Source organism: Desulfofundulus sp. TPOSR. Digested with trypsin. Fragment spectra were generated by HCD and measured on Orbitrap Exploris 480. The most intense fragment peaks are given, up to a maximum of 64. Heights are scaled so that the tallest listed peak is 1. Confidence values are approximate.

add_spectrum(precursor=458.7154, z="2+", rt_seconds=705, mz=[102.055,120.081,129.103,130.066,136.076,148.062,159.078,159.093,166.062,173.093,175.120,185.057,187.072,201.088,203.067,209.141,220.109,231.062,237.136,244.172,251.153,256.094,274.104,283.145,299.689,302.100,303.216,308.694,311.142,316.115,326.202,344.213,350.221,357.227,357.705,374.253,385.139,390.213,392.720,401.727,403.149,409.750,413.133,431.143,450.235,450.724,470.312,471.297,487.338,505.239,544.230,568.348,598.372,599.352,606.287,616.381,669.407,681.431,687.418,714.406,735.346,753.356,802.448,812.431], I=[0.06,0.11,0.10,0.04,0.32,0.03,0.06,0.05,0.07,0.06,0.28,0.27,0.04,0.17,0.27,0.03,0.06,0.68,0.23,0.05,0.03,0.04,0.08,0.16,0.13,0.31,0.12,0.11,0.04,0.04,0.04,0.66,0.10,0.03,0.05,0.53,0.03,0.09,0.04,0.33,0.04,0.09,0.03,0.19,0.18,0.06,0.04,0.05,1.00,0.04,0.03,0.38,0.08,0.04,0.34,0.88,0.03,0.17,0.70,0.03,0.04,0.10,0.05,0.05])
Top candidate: YFTDSQR (very likely)
Modifications: none
Elemental formula: C40H57N11O14
Mass error: +8.3 ppm
Matched intensity: 14%
Bonds covered: 5 of 6
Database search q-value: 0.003
Source protein: Chaperone protein DnaK (dnaK, A0A1M6AB49)
Position in protein: 121-127
Precursor neutral mass: 915.416 Da
Specificity: one end was not made by the enzyme
Peak assignments: 175.120 is y1, 390.213 is y3, 505.239 is y4, 606.287 is y5, 753.356 is y6, 311.142 is b2, 735.346 is y6-H2O, 283.145 is a2, 120.081 is imm(F), 136.076 is imm(Y)